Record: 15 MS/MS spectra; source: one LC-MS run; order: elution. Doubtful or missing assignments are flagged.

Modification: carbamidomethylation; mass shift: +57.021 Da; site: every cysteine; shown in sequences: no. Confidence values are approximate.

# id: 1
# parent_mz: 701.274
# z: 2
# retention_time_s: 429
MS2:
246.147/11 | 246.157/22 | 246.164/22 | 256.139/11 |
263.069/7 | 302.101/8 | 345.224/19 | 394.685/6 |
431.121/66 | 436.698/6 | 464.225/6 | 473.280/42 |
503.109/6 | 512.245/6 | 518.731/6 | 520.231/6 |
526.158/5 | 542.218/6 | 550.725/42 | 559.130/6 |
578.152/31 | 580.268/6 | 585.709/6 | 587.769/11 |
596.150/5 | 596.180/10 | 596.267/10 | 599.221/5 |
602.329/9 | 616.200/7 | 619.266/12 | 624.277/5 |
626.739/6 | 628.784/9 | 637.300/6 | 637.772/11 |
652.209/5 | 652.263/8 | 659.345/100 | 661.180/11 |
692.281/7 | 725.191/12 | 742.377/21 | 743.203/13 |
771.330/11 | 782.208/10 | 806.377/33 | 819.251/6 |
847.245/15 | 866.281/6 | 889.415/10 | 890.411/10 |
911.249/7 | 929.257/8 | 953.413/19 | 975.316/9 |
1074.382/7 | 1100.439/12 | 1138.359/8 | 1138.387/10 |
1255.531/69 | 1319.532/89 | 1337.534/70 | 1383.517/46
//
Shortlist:
  EGDMM(diox)M(ox)GEQVAR 70%
  EGDM(diox)MM(ox)GEQVAR 20%
Positional isomers that this scan does not fully resolve.
Source protein: Prostaglandin reductase 1 (PTGR1, Q3SZJ4) | Residues: 59-70 | Neutral mass: 1400.533 Da
Fragment ions under the best match: y2 246.157, y3 345.224, y4 473.280, y5 602.329, y6 659.345, y7 806.377, y9 1100.439, y9^2 550.725, b3 302.101, b5 596.180, b6 743.203, b8 929.257, y7-64 742.377, y7-18^2 394.685, y9-64^2 518.731, y9-17^2 542.218, b5-18 578.152, b6-18 725.191, b7-18 782.208, b8-18 911.249, b10-18 1138.387, p-18^2 692.281

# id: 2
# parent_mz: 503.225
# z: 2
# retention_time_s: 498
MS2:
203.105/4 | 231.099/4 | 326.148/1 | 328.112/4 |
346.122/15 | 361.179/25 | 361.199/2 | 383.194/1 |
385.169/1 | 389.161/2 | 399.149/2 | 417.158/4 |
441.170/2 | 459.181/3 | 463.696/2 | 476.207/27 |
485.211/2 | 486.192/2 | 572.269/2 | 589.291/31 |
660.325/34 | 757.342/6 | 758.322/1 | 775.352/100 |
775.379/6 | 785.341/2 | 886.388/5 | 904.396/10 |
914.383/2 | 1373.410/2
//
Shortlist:
  TEDAIDGER 99%
PTMs: none | Share of listed intensity explained: 92% | Backbone bonds with an ion: 6 of 8 | Source protein: Complement C3 (C3, Q2UVX4) | Residues: 990-998 | Neutral mass: 1004.435 Da
Fragment ions: y3 361.179, y4 476.207, y5 589.291, y6 660.325, y7 775.352, y8 904.396, b2 231.099, b3 346.122, b4 417.158, y4-17 459.181, y5-17 572.269, y7-18 757.342, y7-17 758.322, y8-18 886.388, b3-18 328.112, b4-18 399.149, a2 203.105

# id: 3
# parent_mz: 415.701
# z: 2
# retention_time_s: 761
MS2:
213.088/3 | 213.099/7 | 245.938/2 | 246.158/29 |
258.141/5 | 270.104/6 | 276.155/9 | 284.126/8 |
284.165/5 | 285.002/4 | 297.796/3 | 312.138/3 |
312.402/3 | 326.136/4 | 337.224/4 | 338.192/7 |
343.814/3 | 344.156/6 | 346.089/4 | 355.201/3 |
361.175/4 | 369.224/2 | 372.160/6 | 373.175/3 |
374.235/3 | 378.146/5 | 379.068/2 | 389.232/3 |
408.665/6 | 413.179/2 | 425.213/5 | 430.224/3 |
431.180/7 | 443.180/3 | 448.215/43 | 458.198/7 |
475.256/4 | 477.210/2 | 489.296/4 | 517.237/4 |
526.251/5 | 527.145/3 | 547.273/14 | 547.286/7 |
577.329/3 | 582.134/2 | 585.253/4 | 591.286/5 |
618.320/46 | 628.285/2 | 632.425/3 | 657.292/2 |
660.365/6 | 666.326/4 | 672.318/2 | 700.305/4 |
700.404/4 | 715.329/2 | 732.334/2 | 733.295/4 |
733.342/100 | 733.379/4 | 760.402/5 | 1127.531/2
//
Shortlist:
  PDAVSDAR 98%
PTMs: none | Share of listed intensity explained: 53% | Backbone bonds with an ion: 5 of 7 | Source protein: Adrenodoxin, mitochondrial (FDX1, P00257) | Residues: 166-173 | Neutral mass: 829.387 Da
Fragment ions: y2 246.158, y4 448.215, y5 547.286, y6 618.320, y7 733.342, b2 213.088, b3 284.126, b6 585.253, y3-17 344.156, y7-18 715.329, internal DAVS 373.175

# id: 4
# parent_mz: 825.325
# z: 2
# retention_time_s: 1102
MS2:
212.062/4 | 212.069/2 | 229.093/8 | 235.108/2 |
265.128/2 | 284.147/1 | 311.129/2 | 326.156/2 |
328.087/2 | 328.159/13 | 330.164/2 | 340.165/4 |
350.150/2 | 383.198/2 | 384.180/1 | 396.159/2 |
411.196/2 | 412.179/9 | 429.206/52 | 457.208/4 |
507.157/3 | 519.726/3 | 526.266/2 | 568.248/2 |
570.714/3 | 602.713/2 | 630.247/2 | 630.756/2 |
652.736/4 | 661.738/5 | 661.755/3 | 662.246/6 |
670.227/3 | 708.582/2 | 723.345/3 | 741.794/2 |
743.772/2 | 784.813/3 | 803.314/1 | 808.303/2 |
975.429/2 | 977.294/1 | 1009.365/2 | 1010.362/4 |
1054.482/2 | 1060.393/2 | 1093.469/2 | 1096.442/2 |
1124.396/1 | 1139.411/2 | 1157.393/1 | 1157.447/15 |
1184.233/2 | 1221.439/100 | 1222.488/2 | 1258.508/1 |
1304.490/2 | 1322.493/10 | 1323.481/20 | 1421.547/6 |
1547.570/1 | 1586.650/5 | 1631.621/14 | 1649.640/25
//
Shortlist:
  NNVTPDM(diox)MEEM(ox)YK 50%
  NNVTPDMM(diox)EEM(ox)YK 40%
Positional isomers that this scan does not fully resolve.
Neutral mass: 1648.635 Da
Fragment ions under the best match: y3 457.208, y7 1009.365, y8 1124.396, y9 1221.439, y10 1322.493, y10^2 661.755, y11 1421.547, b2 229.093, b3 328.159, b4 429.206, b5 526.266, y4-18 568.248, y8-64 1060.393, y9-64 1157.447, y9-17^2 602.713, y10-18 1304.490, y10-18^2 652.736, b2-17 212.069, b3-17 311.129, b4-18 411.196, b4-17 412.179, p 1649.640, internal PDM(diox)M 507.157

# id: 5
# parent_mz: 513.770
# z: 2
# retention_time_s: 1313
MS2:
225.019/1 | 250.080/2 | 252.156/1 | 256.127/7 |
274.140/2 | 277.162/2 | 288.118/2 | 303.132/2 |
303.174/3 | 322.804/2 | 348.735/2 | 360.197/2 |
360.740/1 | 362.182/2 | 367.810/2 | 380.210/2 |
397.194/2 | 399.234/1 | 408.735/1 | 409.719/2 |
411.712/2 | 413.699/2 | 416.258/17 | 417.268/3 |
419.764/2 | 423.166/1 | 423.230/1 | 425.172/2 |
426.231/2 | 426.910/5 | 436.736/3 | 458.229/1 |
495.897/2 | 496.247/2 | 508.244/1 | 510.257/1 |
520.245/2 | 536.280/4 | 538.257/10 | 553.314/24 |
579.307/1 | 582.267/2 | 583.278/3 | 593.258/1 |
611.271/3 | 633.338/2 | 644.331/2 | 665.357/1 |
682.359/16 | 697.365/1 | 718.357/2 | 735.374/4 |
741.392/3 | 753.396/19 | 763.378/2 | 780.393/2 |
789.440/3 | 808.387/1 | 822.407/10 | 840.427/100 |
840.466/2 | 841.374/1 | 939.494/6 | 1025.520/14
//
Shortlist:
  SVSAEHLQR 99%
PTMs: none | Share of listed intensity explained: 67% | Backbone bonds with an ion: 7 of 8 | Source protein: NLR family pyrin domain containing 8 (NLRP8, E1BL33) | Residues: 48-56 | Neutral mass: 1025.525 Da
Fragment ions: y2 303.174, y3 416.258, y4 553.314, y4^2 277.162, y5 682.359, y6 753.396, y7 840.427, y8 939.494, b3 274.140, b6 611.271, y3-17 399.234, y7-18 822.407, y7-18^2 411.712, b3-18 256.127, b6-18 593.258, a6 583.278, internal SAE 288.118, internal SAEH 425.172, internal EHLQ 508.244

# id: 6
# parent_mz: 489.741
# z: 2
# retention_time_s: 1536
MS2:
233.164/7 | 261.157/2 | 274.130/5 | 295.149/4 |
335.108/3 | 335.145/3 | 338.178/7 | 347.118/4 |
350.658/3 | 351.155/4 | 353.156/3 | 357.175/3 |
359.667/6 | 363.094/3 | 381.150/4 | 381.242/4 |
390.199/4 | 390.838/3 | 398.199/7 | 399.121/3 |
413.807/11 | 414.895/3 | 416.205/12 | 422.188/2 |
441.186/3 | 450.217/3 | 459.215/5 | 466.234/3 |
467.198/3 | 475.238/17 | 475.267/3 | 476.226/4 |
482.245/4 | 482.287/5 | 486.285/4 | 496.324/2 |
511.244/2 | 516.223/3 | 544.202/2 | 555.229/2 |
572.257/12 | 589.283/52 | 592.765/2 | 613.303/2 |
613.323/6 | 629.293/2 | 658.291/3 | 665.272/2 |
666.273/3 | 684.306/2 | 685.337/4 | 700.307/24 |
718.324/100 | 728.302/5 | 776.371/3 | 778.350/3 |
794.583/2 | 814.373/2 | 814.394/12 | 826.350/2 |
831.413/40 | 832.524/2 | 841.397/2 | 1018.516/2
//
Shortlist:
  FLENHYR 95%
PTMs: none | Share of listed intensity explained: 68% | Backbone bonds with an ion: 5 of 6 | Neutral mass: 977.467 Da
Fragment ions: y2 338.178, y3 475.238, y4 589.283, y4^2 295.149, y5 718.324, y5^2 359.667, y6 831.413, y6^2 416.205, b2 261.157, b3 390.199, y4-17 572.257, y5-18 700.307, y5-18^2 350.658, y5-17^2 351.155, y6-17 814.394, a2 233.164, internal LEN 357.175, internal ENH 381.150

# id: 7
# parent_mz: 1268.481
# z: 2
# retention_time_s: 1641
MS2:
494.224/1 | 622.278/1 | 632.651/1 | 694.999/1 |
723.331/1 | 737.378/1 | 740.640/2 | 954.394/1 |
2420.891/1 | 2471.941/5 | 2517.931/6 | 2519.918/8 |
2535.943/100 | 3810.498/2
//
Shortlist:
  NADMSEDM(diox)QQDAVDCATQAM(ox)EK 20%
  NADM(diox)SEDMQQDAVDCATQAM(ox)EK 15%
Positional isomers that this scan does not fully resolve.
Neutral mass: 2534.947 Da
Fragment ions under the best match: y4 494.224, y5 622.278, y6 723.331, y8 954.394, p 2535.943

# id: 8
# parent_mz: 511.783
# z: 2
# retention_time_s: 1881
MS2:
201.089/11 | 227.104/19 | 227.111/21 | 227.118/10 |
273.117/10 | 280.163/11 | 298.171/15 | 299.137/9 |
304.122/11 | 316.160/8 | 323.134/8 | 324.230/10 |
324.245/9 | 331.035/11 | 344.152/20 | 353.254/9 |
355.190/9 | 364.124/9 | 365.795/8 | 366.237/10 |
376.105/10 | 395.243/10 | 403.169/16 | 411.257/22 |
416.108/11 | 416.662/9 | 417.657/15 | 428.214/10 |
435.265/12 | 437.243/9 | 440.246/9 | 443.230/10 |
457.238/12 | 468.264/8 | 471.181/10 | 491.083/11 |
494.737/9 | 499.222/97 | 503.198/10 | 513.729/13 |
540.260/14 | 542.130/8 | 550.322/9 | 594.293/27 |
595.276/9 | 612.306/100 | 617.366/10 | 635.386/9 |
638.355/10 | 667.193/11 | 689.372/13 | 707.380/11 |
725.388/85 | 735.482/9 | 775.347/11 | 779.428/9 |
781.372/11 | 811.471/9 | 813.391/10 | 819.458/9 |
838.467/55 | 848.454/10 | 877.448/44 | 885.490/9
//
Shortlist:
  SPILLGSQAH 99%
PTMs: none | Share of listed intensity explained: 48% | Backbone bonds with an ion: 6 of 9 | Source protein: 3-hydroxyisobutyrate dehydrogenase, mitochondrial (HIBADH, Q2HJD7) | Residues: 298-307 | Neutral mass: 1021.551 Da
Fragment ions: y2 227.111, y5 499.222, y6 612.306, y7 725.388, y8 838.467, y9^2 468.264, b3 298.171, b4 411.257, y6-18 594.293, y6-17 595.276, y7-18 707.380, b3-18 280.163, b8-17 779.428, internal GSQ 273.117, internal GSQA 344.152

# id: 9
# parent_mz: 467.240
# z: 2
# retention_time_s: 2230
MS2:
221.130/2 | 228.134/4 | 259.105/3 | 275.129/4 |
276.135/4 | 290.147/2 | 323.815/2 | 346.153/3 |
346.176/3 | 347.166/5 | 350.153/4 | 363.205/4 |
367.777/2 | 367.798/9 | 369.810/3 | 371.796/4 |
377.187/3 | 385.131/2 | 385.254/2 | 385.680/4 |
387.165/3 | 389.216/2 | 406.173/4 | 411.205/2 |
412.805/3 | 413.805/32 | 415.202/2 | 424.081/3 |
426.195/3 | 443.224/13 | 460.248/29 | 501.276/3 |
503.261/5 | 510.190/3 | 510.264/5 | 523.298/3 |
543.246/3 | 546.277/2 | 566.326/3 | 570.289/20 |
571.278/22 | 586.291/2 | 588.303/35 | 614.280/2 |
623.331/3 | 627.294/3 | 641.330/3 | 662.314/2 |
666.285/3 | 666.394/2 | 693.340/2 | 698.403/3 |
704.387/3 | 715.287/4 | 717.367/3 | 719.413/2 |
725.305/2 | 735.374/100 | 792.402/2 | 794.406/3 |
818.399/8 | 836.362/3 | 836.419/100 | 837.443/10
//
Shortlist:
  PTFQLGDR 99%
PTMs: none | Share of listed intensity explained: 64% | Backbone bonds with an ion: 6 of 7 | Source protein: Zona pellucida sperm-binding protein 3 (ZP3, P48830) | Residues: 187-194 | Neutral mass: 932.465 Da
Fragment ions: y2 290.147, y3 347.166, y4 460.248, y5 588.303, y6 735.374, y7 836.419, b3 346.176, y4-17 443.224, y5-17 571.278, y6-18 717.367, y7-18 818.399, b5-17 570.289, internal FQL 389.216

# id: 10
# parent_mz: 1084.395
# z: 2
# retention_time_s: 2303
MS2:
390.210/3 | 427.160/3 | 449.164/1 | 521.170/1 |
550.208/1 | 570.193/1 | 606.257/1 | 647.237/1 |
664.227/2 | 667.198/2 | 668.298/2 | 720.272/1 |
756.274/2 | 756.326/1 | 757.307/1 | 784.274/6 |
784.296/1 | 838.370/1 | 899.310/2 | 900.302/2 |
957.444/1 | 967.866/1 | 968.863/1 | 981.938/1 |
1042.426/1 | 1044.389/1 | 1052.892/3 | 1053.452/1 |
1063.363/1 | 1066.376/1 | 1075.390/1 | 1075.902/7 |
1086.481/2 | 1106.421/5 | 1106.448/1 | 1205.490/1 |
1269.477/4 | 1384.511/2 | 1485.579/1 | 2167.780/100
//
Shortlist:
  SM(ox)GYDDVDYGM(diox)MSDYGTGR 20%
  SM(ox)GYDDVDYGMM(diox)SDYGTGR 20%
Positional isomers that this scan does not fully resolve.
Neutral mass: 2166.775 Da
Fragment ions under the best match: y4 390.210, y6 668.298, y10 1106.421, y11 1269.477, y12 1384.511, b5 570.193, b7 784.274, b8 899.310, b6-18 667.198, p-18^2 1075.390, p-17^2 1075.902, p 2167.780

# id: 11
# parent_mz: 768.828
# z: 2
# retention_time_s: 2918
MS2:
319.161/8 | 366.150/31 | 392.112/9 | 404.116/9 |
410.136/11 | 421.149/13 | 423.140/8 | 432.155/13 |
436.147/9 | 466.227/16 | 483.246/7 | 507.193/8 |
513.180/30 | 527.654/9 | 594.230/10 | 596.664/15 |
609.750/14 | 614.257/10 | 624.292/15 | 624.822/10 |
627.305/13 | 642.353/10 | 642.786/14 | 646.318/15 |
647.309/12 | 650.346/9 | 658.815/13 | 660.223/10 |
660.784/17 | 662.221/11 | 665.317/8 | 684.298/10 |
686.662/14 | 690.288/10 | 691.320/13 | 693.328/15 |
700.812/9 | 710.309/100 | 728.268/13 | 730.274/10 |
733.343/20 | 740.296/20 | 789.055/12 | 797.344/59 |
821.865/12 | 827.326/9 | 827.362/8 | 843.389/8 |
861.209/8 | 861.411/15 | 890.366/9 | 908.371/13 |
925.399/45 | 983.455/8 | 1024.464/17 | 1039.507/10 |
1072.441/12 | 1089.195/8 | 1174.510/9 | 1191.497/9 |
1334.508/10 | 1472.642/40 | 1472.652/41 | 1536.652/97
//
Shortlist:
  MAFM(diox)VQSPM(ox)FDGK 65%
  M(diox)AFMVQSPM(ox)FDGK 20%
Positional isomers that this scan does not fully resolve.
Source protein: Poly [ADP-ribose] polymerase (PARP1, A0A3Q1MVZ1) | Residues: 35-47 | Neutral mass: 1535.641 Da
Fragment ions under the best match: y3 319.161, y4 466.227, y6 710.309, y7 797.344, y8 925.399, y9 1024.464, b4 513.180, b6 740.296, b7 827.326, y6-64 646.318, y7-64 733.343, y8-17 908.371, b5-18 594.230, internal M(ox)FD 410.136

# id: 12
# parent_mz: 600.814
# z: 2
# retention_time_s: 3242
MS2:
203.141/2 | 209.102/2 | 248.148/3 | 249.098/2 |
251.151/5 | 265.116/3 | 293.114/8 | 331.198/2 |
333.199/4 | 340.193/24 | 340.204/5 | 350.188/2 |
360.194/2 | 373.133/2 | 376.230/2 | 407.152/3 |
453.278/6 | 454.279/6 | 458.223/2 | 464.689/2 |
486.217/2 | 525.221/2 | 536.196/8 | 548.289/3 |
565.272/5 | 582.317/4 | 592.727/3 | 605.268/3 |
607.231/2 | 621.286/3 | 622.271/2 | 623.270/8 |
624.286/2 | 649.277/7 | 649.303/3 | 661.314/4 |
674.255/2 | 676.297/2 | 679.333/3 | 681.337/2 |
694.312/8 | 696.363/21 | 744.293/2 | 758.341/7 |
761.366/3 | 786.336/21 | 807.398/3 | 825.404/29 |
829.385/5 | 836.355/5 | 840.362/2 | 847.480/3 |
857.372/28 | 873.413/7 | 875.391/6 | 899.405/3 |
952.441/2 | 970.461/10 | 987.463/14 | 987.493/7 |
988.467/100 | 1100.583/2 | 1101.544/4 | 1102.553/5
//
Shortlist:
  VIYENEIHAL 99%
PTMs: none | Share of listed intensity explained: 54% | Backbone bonds with an ion: 8 of 9 | Source protein: Zona pellucida sperm-binding protein 2 (ZP2, Q9BH10) | Residues: 430-439 | Neutral mass: 1199.613 Da
Fragment ions: y2 203.141, y3 340.193, y4 453.278, y5 582.317, y6 696.363, y7 825.404, y8 988.467, y9 1101.544, b3 376.230, y6-17 679.333, y7-18 807.398, y8-18 970.461, y8-17^2 486.217, internal HA 209.102, internal IH 251.151, internal YE-28 265.116, internal YE 293.114, internal ENE 373.133, internal YEN 407.152, internal YENE 536.196, y9 13C 1102.553

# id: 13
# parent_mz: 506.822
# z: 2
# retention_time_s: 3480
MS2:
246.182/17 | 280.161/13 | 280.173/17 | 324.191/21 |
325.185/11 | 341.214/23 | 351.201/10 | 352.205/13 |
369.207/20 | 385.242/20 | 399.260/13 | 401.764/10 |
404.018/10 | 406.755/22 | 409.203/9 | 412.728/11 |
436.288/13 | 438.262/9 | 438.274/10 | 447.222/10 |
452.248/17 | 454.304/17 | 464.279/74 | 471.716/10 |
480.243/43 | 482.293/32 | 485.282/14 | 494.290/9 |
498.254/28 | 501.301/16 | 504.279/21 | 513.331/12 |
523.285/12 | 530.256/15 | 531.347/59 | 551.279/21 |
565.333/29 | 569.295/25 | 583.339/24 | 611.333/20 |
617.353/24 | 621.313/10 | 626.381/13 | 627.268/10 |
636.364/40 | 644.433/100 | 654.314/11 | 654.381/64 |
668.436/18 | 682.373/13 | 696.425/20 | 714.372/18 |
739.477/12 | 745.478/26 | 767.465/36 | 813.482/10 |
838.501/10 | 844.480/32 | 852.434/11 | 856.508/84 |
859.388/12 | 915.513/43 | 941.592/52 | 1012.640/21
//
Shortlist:
  ALT(-h2o)TITALVK 85%
PTMs: dehydration on T3 | Share of listed intensity explained: 47% | Backbone bonds with an ion: 7 of 9 | Source protein: Sphingomyelin phosphodiesterase (SMPD1, Q0VD19) | Residues: 291-300 | Neutral mass: 1011.629 Da
Fragment ions: y2 246.182, y5 531.347, y6 644.433, y7 745.478, y9 941.592, b4 369.207, b5 482.293, b6 583.339, b7 654.381, b8 767.465, y5-18 513.331, b4-18 351.201, b5-18 464.279, b6-18 565.333, b7-18 636.364, a4 341.214, a7 626.381, p 1012.640, internal TALV 385.242, internal ITAL 399.260

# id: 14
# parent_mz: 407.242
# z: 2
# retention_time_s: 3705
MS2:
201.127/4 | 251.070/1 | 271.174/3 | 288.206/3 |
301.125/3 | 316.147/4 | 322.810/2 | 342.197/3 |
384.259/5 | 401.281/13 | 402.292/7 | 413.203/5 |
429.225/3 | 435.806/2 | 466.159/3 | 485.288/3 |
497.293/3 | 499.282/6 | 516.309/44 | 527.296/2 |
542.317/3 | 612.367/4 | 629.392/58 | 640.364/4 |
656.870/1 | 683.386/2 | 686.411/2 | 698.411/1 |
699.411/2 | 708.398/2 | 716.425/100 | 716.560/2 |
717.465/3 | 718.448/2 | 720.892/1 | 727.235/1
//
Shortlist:
  PSLDLLR 99%
PTMs: none | Share of listed intensity explained: 82% | Backbone bonds with an ion: 5 of 6 | Neutral mass: 812.469 Da
Fragment ions: y2 288.206, y3 401.281, y4 516.309, y5 629.392, y6 716.425, b4 413.203, y2-17 271.174, y3-17 384.259, y4-17 499.282, y5-17 612.367, y6-18 698.411, y6-17 699.411, internal SLD 316.147, internal LDL 342.197

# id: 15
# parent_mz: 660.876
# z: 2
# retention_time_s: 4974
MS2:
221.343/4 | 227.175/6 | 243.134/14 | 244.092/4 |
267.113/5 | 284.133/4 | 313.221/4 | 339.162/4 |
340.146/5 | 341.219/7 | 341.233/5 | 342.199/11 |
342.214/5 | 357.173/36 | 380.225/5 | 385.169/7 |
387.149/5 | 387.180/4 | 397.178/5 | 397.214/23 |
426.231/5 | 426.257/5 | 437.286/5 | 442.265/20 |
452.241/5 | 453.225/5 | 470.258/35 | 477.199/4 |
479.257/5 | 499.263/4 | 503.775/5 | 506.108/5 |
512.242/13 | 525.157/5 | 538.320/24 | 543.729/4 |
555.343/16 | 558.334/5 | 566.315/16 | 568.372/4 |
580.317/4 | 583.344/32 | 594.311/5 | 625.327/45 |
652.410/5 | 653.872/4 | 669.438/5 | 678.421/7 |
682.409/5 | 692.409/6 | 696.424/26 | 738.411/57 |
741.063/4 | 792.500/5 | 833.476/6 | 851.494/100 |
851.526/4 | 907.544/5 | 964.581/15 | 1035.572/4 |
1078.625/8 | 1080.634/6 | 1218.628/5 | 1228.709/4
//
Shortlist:
  LENLLLLDLQH 99%
PTMs: none | Share of listed intensity explained: 72% | Backbone bonds with an ion: 8 of 10 | Source protein: Prolargin (PRELP, Q9GKN8) | Residues: 193-203 | Neutral mass: 1319.737 Da
Fragment ions: y2 284.133, y3 397.214, y4 512.242, y5 625.327, y6 738.411, y7 851.494, y7^2 426.257, y8 964.581, y9 1078.625, b2 243.134, b3 357.173, b4 470.258, b5 583.344, b6 696.424, y2-17 267.113, y7-18 833.476, b3-18 339.162, b3-17 340.146, b4-18 452.241, b4-17 453.225, b5-17 566.315, b6-18 678.421, b7-17 792.500, a4 442.265, internal LL 227.175, internal EN 244.092, internal NLL 341.219, internal LLD 342.199

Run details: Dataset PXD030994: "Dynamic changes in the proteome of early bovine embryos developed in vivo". Sample from Bos taurus. The sample: strain: Holstein (donor dams); material: pooled embryos; setting: developed in vivo; time: blastocyst. Proteolysis: trypsin. The instrument was timsTOF Pro.